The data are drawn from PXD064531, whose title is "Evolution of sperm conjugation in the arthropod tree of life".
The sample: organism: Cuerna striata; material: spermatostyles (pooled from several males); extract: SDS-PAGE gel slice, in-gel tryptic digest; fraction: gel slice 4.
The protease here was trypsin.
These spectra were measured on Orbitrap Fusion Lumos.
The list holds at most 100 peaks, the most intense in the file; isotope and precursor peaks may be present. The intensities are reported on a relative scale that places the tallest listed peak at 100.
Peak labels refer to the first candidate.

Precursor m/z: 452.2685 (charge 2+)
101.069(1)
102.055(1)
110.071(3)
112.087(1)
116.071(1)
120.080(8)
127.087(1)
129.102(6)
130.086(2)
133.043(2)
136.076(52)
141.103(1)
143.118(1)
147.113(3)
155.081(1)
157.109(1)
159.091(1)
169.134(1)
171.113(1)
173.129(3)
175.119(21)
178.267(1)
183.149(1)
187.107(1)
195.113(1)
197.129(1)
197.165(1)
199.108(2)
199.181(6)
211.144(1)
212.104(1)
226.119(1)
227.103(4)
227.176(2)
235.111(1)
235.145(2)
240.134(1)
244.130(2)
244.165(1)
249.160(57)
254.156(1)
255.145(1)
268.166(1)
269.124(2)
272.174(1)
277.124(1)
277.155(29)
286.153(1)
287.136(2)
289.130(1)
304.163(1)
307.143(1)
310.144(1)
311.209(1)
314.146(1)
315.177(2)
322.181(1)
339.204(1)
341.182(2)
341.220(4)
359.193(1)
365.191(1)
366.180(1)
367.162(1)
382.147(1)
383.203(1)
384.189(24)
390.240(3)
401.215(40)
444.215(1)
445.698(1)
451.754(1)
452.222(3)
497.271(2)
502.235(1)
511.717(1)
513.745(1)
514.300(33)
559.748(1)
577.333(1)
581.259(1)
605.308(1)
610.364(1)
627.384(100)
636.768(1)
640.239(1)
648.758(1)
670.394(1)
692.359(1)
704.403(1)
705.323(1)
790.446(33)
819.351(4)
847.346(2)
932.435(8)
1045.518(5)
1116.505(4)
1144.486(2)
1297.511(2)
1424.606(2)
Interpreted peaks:
175.12 y1 +R
304.16 y2 +E
401.22 y3 +P
514.30 y4 +L
627.38 y5 +L
790.45 y6 +Y
277.16 b2 +LY
390.24 b3 +L
157.11 y1-H2O
286.15 y2-H2O
287.14 y2-NH3
383.20 y3-H2O
384.19 y3-NH3
497.27 y4-NH3
249.16 a2
183.15 int. LP-CO
199.11 int. PE-CO
199.18 int. LL-CO
211.14 int. LP
227.10 int. PE
227.18 int. LL
102.06 imm(E)
112.09 imm(R-NH3)
136.08 imm(Y)
Putative peptide: LYLLPER (very strong)
Modified residues: none; Elemental formula: C43H70N10O11; Bonds covered: 6 of 6; Observed mass: 902.522 Da; Order not fixed by the main ion series: none